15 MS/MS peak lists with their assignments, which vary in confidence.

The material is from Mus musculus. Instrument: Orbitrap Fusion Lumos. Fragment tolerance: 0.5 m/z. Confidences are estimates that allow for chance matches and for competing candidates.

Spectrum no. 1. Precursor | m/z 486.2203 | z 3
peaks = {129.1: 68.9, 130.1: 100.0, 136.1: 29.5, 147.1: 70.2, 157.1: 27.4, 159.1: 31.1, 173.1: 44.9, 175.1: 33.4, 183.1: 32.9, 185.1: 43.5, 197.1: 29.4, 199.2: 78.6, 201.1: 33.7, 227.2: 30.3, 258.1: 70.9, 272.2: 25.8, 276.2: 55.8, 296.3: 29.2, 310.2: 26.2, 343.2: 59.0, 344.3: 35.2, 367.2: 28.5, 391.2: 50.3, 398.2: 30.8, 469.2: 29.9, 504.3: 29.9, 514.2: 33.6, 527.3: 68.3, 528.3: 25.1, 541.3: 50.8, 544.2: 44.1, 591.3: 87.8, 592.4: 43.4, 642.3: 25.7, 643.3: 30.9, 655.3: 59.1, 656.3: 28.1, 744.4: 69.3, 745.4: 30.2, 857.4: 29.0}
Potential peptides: none found

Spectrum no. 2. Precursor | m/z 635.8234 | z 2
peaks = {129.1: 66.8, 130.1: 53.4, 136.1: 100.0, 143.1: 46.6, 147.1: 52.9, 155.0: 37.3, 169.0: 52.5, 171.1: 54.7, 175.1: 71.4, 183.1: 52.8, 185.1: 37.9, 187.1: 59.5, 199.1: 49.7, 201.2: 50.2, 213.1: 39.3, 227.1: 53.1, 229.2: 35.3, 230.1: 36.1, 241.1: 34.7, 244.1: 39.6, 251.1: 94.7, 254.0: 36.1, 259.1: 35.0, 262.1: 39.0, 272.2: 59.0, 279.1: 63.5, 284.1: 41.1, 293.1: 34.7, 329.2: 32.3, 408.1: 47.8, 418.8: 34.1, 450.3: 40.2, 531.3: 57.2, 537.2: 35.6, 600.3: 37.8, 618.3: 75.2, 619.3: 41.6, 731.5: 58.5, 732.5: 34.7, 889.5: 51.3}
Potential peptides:
1. LGLGTLSS(+79.97)SLSR (50%)
2. LGLGTLSSS(+79.97)LSR (25%)
3. LGLGTLS(+79.97)SSLSR (10%)
4. LGLGTLSSSLS(+79.97)R (10%)
These differ only in where the modification sits.
Organism: Mus musculus
Ion assignments, taking the likeliest candidate: 175.1 [y1 +R], 262.1 [y2 +S], 171.1 [b2 +LG], 284.1 [b3 +L], 531.3 [y5-H3PO4], 618.3 [y6-H3PO4], 731.5 [y7-H3PO4], 889.5 [y9-H3PO4], 143.1 [a2], 732.5 [y7-H3PO4 isotope]

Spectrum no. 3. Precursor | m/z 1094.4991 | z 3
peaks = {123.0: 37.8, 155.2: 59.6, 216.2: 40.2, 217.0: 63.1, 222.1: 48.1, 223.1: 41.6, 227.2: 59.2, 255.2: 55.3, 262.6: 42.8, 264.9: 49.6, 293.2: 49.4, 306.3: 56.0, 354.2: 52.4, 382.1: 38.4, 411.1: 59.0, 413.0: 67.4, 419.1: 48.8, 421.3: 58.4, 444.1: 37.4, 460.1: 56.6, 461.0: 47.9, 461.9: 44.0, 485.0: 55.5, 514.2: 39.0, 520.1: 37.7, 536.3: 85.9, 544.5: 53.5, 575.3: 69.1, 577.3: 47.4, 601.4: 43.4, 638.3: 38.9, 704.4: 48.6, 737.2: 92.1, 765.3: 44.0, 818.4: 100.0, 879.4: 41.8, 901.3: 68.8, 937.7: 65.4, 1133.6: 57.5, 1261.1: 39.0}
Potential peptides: unknown

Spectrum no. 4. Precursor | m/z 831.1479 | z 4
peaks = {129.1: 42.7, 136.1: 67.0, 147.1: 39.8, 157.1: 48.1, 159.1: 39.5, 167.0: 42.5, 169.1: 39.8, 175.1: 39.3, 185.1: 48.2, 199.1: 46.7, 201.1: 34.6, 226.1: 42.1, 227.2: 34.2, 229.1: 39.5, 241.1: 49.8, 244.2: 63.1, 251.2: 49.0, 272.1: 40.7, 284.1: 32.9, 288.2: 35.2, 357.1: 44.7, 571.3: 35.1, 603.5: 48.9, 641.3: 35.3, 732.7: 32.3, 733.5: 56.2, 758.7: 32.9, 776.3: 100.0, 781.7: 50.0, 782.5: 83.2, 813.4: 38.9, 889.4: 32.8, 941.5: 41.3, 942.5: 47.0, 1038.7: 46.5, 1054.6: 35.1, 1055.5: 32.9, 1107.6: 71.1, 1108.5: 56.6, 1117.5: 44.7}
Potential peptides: none found

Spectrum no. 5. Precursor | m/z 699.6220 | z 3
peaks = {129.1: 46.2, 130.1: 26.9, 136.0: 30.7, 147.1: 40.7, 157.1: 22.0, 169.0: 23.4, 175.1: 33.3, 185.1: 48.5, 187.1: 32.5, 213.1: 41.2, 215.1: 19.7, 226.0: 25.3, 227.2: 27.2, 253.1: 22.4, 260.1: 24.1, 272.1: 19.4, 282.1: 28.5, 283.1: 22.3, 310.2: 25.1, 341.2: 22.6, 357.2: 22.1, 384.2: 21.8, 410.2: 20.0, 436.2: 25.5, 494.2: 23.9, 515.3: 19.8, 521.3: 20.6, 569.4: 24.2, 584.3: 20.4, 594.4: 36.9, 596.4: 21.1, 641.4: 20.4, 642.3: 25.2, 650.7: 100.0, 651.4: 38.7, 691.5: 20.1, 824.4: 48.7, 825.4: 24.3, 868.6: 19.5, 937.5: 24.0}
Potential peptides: no confident match

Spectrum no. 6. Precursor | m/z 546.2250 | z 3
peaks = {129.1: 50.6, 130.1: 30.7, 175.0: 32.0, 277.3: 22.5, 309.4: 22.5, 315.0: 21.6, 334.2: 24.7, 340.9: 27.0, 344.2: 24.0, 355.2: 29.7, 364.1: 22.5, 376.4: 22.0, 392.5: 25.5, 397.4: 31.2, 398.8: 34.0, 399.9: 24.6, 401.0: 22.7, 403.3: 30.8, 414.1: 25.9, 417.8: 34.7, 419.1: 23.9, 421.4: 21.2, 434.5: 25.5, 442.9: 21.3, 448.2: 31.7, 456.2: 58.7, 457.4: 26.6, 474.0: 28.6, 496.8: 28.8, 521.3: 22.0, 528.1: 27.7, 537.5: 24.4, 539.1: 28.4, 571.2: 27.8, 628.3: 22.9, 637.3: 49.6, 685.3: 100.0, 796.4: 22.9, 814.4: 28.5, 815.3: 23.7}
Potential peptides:
1. ETS(+79.97)KEPAEGGDGSHR (55%)
2. ET(+79.97)SKEPAEGGDGSHR (40%)
These differ only in where the modification sits.
Organism: Mus musculus
Ion assignments, taking the likeliest candidate: 175.0 [y1 +R], 456.2 [y4 +GSH], 571.2 [y5 +D], 628.3 [y6 +G], 685.3 [y7 +G], 814.4 [y8 +E], 414.1 [y12+++], 637.3 [b5-H2O], 403.3 [b7-H2O++]

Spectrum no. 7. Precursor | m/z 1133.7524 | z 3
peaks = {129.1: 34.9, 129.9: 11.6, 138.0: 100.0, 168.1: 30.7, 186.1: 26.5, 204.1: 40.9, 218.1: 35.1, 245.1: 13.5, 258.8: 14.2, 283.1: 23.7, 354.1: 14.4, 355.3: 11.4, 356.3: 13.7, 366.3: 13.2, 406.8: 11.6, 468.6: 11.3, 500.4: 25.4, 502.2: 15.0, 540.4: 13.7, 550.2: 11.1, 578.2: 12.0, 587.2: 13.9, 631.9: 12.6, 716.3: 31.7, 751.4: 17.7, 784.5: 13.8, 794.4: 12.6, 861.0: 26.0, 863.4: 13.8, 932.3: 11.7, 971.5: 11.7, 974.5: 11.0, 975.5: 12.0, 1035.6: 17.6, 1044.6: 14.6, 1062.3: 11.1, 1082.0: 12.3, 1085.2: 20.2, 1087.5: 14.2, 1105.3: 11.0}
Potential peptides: unidentified

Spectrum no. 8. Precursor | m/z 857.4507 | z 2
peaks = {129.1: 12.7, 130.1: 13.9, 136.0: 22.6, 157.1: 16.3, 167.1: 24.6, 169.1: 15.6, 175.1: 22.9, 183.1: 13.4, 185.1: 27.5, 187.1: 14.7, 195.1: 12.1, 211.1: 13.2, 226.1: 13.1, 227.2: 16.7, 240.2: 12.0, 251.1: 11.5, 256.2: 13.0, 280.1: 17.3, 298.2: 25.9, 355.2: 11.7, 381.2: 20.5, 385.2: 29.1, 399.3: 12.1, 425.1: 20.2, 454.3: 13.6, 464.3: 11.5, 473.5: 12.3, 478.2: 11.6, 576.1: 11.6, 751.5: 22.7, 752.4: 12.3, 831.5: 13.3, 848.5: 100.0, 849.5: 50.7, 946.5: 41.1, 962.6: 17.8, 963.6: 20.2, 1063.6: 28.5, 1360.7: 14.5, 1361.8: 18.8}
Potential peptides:
1. AALPSLTNPPSLS(+79.97)PIR (95%)
Elemental formula: C73H125N20O25P | Theoretical neutral mass: 1712.8862 Da | Precursor error: +0.4 ppm | Organism: Mus musculus
Ion assignments: 175.1 [y1 +R], 385.2 [y3 +PI], 752.4 [y6 +SLS(+79.97)], 946.5 [y8 +PP], 1361.8 [y12], 256.2 [b3 +AAL], 157.1 [y1-H2O], 454.3 [y4-H3PO4], 751.5 [y7-H3PO4], 831.5 [y7-H2O], 1063.6 [y10-H3PO4], 1360.7 [y13-H3PO4], 962.6 [b10 or y9-H3PO4]

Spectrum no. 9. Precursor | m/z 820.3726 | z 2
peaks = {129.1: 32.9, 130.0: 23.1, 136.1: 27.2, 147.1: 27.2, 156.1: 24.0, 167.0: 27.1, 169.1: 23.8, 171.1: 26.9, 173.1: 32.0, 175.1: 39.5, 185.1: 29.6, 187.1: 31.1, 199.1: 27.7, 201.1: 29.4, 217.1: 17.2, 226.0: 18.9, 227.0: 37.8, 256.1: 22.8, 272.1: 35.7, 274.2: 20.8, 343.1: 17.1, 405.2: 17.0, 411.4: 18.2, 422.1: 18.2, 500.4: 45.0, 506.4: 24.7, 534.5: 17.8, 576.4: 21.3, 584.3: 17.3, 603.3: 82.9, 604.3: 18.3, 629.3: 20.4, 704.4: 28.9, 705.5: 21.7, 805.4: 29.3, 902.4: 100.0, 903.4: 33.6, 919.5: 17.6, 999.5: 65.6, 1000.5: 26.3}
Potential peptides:
1. LSGDTS(+79.97)PPTTPSFPR (80%)
2. LSGDT(+79.97)SPPTTPSFPR (15%)
These differ only in where the modification sits.
Organism: Mus musculus
Ion assignments, taking the likeliest candidate: 175.1 [y1 +R], 272.1 [y2 +P], 506.4 [y4 +SF], 603.3 [y5 +P], 704.4 [y6 +T], 805.4 [y7 +T], 902.4 [y8 +P], 999.5 [y9 +P], 500.4 [y9++], 201.1 [b2 +LS], 173.1 [a2], 604.3 [y5 isotope], 903.4 [y8 isotope], 1000.5 [y9 isotope]

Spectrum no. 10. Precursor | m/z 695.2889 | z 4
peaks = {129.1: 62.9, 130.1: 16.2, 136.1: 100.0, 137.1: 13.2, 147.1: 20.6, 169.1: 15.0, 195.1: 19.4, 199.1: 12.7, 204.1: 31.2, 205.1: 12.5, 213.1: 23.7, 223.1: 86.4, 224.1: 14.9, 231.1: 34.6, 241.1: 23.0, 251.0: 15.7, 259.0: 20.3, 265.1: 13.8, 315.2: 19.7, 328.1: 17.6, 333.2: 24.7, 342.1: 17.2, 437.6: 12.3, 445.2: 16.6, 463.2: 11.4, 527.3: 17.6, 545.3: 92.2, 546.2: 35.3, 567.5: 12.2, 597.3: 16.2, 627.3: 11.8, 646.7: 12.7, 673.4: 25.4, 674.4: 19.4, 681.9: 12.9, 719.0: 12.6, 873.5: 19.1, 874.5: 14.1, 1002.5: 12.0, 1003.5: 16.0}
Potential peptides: no reliable match

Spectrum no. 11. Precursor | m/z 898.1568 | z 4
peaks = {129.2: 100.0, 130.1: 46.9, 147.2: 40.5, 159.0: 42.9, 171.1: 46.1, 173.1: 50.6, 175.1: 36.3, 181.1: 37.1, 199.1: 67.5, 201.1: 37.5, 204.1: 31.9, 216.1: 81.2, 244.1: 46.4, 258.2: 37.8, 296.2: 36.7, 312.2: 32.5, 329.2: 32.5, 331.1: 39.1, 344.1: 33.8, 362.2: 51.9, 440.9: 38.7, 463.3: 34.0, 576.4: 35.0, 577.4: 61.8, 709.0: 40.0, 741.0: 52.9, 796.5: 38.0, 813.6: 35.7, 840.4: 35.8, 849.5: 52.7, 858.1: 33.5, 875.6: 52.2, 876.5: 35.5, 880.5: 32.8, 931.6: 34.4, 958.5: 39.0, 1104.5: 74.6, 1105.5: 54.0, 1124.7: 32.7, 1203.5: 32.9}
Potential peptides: no confident match

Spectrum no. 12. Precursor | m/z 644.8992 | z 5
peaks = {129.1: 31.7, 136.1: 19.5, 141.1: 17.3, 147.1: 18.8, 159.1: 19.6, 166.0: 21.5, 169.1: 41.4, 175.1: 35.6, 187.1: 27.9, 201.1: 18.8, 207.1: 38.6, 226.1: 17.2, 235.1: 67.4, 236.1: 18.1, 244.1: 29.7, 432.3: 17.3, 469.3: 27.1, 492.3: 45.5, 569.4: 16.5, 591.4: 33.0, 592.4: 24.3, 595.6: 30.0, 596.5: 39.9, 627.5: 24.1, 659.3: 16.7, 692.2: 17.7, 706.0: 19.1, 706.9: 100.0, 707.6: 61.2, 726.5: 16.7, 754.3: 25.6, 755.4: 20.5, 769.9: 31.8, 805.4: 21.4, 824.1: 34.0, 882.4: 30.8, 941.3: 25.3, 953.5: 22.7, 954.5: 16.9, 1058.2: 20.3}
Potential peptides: unassigned

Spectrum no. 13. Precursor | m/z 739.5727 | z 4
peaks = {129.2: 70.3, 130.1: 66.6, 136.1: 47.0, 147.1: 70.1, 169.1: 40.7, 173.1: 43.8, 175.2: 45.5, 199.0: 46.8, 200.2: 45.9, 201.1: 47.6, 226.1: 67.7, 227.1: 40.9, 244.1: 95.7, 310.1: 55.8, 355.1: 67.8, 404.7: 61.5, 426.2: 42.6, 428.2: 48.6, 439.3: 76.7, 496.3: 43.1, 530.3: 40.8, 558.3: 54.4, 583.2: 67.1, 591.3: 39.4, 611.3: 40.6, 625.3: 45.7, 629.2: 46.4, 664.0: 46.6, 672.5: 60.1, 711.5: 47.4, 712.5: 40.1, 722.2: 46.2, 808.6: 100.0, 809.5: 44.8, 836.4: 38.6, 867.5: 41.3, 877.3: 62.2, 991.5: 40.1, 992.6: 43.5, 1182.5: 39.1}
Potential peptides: unknown

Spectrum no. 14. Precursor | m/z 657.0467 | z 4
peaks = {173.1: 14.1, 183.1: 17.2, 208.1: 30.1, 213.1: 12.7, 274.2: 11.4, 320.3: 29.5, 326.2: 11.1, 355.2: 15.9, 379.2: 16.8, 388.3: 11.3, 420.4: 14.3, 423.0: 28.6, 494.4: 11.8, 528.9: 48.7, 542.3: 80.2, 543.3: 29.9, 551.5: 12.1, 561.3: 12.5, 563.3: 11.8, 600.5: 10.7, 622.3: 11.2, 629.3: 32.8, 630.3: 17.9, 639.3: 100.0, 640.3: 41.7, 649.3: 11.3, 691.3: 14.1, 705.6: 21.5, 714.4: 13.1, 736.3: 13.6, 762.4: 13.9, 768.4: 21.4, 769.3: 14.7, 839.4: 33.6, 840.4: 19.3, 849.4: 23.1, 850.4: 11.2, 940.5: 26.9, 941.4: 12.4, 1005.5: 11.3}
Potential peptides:
1. ETAAAHQASSS(+79.97)PPIDAATAEPYGFR (55%)
2. ET(+79.97)AAAHQASSSPPIDAATAEPYGFR (20%)
3. ETAAAHQASS(+79.97)SPPIDAATAEPYGFR (10%)
4. ETAAAHQAS(+79.97)SSPPIDAATAEPYGFR (5%)
These differ only in where the modification sits.
Organism: Mus musculus
Ion assignments, taking the likeliest candidate: 379.2 [y3 +GFR], 542.3 [y4 +Y], 639.3 [y5 +P], 320.3 [y5++], 768.4 [y6 +E], 839.4 [y7 +A], 420.4 [y7++], 940.5 [y8 +T], 622.3 [y5-NH3], 213.1 [b2-H2O], 563.3 [b6-H2O], 691.3 [b7-H2O], 762.4 [b8-H2O], 849.4 [b9-H2O], 649.3 [b13-H2O++], 274.2 [a3], 355.2 [b4-H2O or b7++], 543.3 [y4 isotope], 640.3 [y5 isotope], 840.4 [y7 isotope], 941.4 [y8 isotope]

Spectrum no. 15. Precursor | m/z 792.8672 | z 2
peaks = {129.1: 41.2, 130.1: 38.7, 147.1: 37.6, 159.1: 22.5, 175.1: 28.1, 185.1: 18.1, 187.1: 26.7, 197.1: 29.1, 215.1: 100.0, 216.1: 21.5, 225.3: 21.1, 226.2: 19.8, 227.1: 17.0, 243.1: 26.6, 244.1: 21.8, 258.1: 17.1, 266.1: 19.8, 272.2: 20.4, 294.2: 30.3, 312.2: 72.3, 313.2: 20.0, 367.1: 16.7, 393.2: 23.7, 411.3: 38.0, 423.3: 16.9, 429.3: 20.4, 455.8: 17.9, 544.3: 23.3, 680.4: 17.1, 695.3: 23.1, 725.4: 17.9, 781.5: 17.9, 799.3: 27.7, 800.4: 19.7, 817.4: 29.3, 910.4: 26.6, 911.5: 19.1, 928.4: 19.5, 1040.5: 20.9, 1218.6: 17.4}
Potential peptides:
1. EISVIQHTSS(+79.97)FEK (40%)
2. EISVIQHT(+79.97)SSFEK (30%)
3. EISVIQHTS(+79.97)SFEK (25%)
These differ only in where the modification sits.
Organism: Mus musculus
Ion assignments, taking the likeliest candidate: 147.1 [y1 +K], 423.3 [y3 +FE], 243.1 [b2 +EI], 429.3 [b4 +SV], 129.1 [y1-H2O], 258.1 [y2-H2O], 680.4 [y6-H3PO4], 817.4 [y7-H3PO4], 225.3 [b2-H2O], 312.2 [b3-H2O], 411.3 [b4-H2O], 215.1 [a2]